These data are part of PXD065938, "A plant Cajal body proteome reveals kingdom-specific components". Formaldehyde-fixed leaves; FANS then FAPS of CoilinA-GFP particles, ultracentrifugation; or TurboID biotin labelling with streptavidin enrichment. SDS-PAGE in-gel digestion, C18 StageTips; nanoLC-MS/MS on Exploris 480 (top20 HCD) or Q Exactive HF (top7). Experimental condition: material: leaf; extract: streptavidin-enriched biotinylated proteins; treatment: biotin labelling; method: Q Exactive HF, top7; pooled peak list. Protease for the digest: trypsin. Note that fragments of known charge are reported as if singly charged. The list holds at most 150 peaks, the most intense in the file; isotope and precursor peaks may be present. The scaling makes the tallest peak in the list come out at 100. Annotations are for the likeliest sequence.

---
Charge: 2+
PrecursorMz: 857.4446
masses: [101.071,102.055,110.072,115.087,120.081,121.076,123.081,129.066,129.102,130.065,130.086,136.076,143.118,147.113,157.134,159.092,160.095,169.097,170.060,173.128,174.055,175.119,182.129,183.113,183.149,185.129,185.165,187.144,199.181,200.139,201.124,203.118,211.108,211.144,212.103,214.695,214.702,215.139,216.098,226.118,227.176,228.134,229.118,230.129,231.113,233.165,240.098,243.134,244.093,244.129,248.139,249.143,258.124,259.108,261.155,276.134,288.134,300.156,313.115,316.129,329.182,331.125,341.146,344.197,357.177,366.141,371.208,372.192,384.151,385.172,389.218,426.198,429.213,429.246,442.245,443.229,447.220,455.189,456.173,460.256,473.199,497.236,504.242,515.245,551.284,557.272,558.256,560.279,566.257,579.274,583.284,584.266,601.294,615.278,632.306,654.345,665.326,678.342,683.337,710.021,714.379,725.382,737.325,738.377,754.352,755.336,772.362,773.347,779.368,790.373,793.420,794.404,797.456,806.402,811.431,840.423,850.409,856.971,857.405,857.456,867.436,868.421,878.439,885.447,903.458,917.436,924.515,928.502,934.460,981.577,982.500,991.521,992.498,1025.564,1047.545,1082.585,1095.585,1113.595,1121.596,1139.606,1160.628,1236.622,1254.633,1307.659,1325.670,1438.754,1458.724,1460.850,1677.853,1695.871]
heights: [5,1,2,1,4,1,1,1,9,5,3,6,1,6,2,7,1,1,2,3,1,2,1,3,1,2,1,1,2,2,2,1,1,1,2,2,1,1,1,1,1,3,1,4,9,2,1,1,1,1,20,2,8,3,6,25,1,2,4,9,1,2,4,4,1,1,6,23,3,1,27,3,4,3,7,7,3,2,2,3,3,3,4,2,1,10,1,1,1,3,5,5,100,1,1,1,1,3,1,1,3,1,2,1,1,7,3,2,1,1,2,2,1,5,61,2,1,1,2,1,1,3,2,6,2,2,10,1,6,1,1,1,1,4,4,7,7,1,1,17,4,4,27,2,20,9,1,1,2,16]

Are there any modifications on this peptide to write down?
Yes. Mods: deamidation on N5.

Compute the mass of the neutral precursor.
That works out to 1712.875 Da: (m/z − 1.00728) × 2.

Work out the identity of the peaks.
y1 = 147.113; y2 = 261.155; y4 = 447.220; y5 = 504.242; y6 = 601.294; y7 = 714.379; y8 = 811.431; y9 = 924.515; y10 = 1025.564; y11 = 1082.585; y12 = 1139.606; y13 = 1254.633; y14 = 1325.670; y15 = 1438.754; y16^2+ = 793.420; b2 = 276.134; b3 = 389.218; b4 = 460.256; b6 = 632.306; b8 = 790.373; b9 = 903.458; b11 = 1113.595; y1-H2O = 129.102; y1-NH3 = 130.086; y2-NH3 = 244.129; y4-H2O = 429.213; y6-H2O = 583.284; y6-NH3 = 584.266; y8-NH3 = 794.404; y12-H2O = 1121.596; y13-H2O = 1236.622; b2-H2O = 258.124; b2-NH3 = 259.108; b3-H2O = 371.208; b3-NH3 = 372.192; b4-H2O = 442.245; b4-NH3 = 443.229; b5-H2O = 557.272; b5-NH3 = 558.256; b6-NH3 = 615.278; b8-H2O = 772.362; b8-NH3 = 773.347; b9-H2O = 885.447; b10-H2O = 982.500; b11-H2O = 1095.585; b14-NH3 = 1307.659; a1 = 101.071; a2 = 248.139; LA-CO internal = 157.134; LP-CO internal = 183.149; LA internal = 185.129; TL-CO internal = 187.144; LP internal = 211.144; PGG internal = 212.103; TL internal = 215.139; GGT internal = 216.098; EN internal = 244.093; LAN[Deamidated] internal = 300.156; GGTL internal = 329.182; N[Deamidated]GGT internal = 331.125; PGGE internal = 341.146; LAN[Deamidated]G internal = 357.177; PGGEN internal = 455.189; PLPGGE internal = 551.284; E immonium = 102.055; F immonium = 120.081; a2 isotope = 249.143

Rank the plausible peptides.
{"QFLAN[Deamidated]GGTLPLPGGENK": "very strong"}

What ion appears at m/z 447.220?
Ion y4 is the peak at m/z 447.220: the last 4 residues (GENK), charge 1+.